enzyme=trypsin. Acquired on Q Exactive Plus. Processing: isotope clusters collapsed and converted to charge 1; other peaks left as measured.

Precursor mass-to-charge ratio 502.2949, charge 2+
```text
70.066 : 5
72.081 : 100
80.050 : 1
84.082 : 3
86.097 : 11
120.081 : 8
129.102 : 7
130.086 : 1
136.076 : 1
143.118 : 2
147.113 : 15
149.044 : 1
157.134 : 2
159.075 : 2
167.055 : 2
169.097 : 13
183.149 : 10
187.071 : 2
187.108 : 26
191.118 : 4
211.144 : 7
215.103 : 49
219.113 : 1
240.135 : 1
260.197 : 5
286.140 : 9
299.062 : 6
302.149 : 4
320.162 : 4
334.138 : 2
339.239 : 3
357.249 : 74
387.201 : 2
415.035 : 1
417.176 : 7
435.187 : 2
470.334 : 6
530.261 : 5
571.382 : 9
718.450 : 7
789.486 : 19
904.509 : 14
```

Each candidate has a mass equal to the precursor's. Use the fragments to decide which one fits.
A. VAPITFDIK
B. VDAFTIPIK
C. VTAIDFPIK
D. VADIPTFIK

VDAFTIPIK, candidate B. How many b and y ions does each candidate match? 3 for A, 10 for B, 4 for C and 5 for D.

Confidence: 0.99
Annotation:
72.08: imm V
357.25: y3+
215.10: b2+
187.11: a2+
789.49: y7+
147.11: y1+
904.51: y8+
86.10: imm L/I
183.15: int. IP-CO
286.14: b3+
571.38: y5+
120.08: imm F
211.14: int. IP
718.45: y6+
129.10: y1-H2O+
470.33: y4+
70.07: imm P
260.20: y2+
191.12: int. AF-CO
302.15: int. AFT-H2O
320.16: int. AFT
84.08: imm K-NH3
339.24: y3-H2O+
159.08: int. DA-CO
187.07: int. DA
435.19: int. DAFT
334.14: int. DAF
130.09: y1-NH3+
219.11: int. AF